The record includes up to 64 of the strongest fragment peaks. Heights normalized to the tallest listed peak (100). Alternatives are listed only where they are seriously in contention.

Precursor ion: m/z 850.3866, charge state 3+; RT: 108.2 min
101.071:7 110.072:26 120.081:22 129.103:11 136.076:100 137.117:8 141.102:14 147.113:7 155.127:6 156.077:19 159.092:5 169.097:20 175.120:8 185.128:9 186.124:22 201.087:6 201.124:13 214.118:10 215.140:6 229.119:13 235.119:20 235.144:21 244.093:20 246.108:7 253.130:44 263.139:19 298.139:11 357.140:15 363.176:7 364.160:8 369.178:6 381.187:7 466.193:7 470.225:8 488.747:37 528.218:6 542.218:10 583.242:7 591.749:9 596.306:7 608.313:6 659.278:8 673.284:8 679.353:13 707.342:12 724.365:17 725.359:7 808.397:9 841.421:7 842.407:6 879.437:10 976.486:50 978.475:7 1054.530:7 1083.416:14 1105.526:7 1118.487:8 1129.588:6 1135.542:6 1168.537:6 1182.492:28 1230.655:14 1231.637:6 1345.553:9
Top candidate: NSM(+15.99)YHVGDYVYVEPAEANLQPH
Reliability: near certain
Molecular formula: C113H161N29O37S; Calculated monoisotopic mass: 2548.1329 Da; Mass error: +2.0 ppm; Intensity explained: 68%; Backbone bonds with an ion: 12 of 21; Observed mass: 2548.138 Da; Residues whose order the peaks leave open: N1-Y9, N18-L19
What each peak is:
101.071 7 immonium Q
110.072 26 immonium H
120.081 22 unassigned
129.103 11 unassigned
136.076 100 immonium Y
137.117 8 unassigned
141.102 14 PA-CO internal
147.113 7 unassigned
155.127 6 unassigned
156.077 19 y(1)
159.092 5 unassigned
169.097 20 PA internal
175.120 8 unassigned
185.128 9 unassigned
186.124 22 unassigned
201.087 6 AE internal
201.124 13 VE-CO internal
214.118 10 unassigned
215.140 6 unassigned
229.119 13 VE internal
235.119 20 y(2)-H2O
235.144 21 YV-CO internal
244.093 20 unassigned
246.108 7 unassigned
253.130 44 y(2)
263.139 19 YV internal
298.139 11 EPA internal
357.140 15 unassigned
363.176 7 y(3)-H2O
364.160 8 y(3)-NH3
369.178 6 PAEA internal
381.187 7 y(3)
466.193 7 unassigned
470.225 8 unassigned
488.747 37 y(9)^2+
528.218 6 unassigned
542.218 10 b(9)^2+
583.242 7 unassigned
591.749 9 b(10)^2+
596.306 7 PAEANL internal
608.313 6 y(5)
659.278 8 unassigned
673.284 8 b(11)^2+
679.353 13 y(6)
707.342 12 unassigned
724.365 17 unassigned
725.359 7 y(13)-NH3^2+
808.397 9 y(7)
841.421 7 unassigned
842.407 6 unassigned
879.437 10 y(8)
976.486 50 y(9)
978.475 7 unassigned
1054.530 7 unassigned
1083.416 14 b(9)
1105.526 7 y(10)
1118.487 8 b(10)-CH4SO
1129.588 6 unassigned
1135.542 6 unassigned
1168.537 6 unassigned
1182.492 28 b(10)
1230.655 14 unassigned
1231.637 6 unassigned
1345.553 9 b(11)

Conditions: Sample from Homo sapiens. Conditions of this sample: material: formalin-fixed paraffin-embedded tumor tissue; clinical group: diffuse large B-cell lymphoma; mixed: patient tumor and super-SILAC cell line standard; extract: tryptic peptides, strong anion exchange fractionation. Fragmentation: HCD.